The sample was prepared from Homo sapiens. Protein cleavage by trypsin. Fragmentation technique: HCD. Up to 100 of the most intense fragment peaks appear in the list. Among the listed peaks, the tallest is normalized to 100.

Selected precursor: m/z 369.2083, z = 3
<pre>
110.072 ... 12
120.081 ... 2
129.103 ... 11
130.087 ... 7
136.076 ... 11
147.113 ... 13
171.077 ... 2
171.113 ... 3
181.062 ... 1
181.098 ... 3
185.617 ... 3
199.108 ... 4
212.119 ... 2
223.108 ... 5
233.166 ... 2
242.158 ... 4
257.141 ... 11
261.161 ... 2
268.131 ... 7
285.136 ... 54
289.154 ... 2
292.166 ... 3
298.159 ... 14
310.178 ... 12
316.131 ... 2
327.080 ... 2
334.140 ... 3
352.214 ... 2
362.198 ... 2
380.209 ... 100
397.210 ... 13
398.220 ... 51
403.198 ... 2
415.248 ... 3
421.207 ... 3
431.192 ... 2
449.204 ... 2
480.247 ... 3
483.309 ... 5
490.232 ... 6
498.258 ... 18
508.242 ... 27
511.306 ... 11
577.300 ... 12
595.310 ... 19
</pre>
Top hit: HFLIPTSYK
Confidence: 0.99
Next best: none close
Chemical formula: C54H80N12O13
Precursor mass error: +5.7 ppm
Matched intensity: 82%
Cleavages seen: 7 of 8
Protein: Protein THEMIS (THEMIS, Q8N1K5)
Location: 331-339
Taxon: Homo sapiens
Residues the ladder does not order: H1-F2
Ions assigned: Imm-H at 110.072, Imm-F at 120.081, y1-18 at 129.103, y1-17 at 130.087, Imm-Y at 136.076, y1 at 147.113, y3^2 at 199.108, int(FL-28) at 233.166, a2 at 257.141, int(FL) at 261.161, b2 at 285.136, y5-18^2 at 289.154, y2-18 at 292.166, y5^2 at 298.159, y2 at 310.178, b3-18 at 380.209, y3 at 397.210, b3 at 398.220, int(PTSY) at 449.204, y4-18 at 480.247, a4 at 483.309, y4 at 498.258, b4 at 511.306, y5-18 at 577.300, y5 at 595.310